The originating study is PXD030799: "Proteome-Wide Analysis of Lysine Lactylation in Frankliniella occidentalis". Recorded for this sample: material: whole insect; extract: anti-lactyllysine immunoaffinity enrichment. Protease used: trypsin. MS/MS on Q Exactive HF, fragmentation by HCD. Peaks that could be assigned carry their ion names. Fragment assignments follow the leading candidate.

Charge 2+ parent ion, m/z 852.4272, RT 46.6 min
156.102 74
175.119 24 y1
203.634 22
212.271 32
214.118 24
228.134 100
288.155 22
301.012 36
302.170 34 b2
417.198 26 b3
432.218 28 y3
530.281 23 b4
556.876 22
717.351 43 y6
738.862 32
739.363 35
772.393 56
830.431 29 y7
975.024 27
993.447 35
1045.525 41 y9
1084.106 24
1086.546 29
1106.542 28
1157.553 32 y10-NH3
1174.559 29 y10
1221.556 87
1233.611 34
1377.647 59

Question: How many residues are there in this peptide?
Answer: Number of residues: 14.

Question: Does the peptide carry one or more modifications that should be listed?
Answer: Yes. To report: lactylation on K1.

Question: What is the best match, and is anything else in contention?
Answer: K[Lactyl]TDLESQLADVQER
Confidence in the match: 90%